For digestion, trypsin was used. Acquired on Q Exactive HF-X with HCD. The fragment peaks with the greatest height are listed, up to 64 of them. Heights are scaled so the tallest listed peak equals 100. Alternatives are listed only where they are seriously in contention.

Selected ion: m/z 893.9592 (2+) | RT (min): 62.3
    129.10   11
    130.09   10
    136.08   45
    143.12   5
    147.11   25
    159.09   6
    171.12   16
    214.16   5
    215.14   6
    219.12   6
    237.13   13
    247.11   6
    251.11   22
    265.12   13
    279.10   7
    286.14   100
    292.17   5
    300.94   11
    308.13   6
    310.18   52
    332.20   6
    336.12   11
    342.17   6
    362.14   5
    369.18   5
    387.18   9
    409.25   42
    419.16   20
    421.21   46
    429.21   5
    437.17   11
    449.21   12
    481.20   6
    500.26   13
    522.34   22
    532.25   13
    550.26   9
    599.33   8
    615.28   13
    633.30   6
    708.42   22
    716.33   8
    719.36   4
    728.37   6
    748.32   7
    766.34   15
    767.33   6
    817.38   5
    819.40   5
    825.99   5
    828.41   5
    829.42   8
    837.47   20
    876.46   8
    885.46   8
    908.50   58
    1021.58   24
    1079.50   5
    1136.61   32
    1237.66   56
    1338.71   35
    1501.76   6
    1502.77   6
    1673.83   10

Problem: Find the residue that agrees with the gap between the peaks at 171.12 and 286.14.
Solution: The residue matching the gap of 115.02 is aspartate (D), residue mass 115.03.

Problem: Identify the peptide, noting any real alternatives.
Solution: IGDYTTDIAEWIVYK
Posterior probability: 99%
Other possibilities: nothing close

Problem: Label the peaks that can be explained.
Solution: y1 147.11, y2 310.18, y3 409.25, y4 522.34, y5 708.42, y7 908.50, y8 1021.58, y9 1136.61, y10 1237.66, y11 1338.71, y14 1673.83, b2 171.12, b3 286.14, b4 449.21, b5 550.26, b7 766.34, b10 1079.50, y1-H2O 129.10, y1-NH3 130.09, y2-H2O 292.17, y14-H2O^2+ 828.41, b5-H2O 532.25, b6-H2O 633.30, b7-H2O 748.32, a2 143.12, a4 421.21, internal YT-CO 237.13, internal YT-H2O 247.11, internal DY-CO 251.11, internal YT 265.12, internal DY 279.10, internal GDY 336.12, internal GDYT 437.17, internal DYTT 481.20, internal IAEW 500.26, imm Y 136.08, imm W 159.09

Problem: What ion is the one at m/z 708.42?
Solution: At m/z 708.42 the ion is y5, which denotes the last 5 residues (WIVYK), charge 1+.

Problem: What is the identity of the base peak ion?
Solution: The annotation at m/z 286.14 is b3, which stands for the first 3 residues (IGD), charge 1+.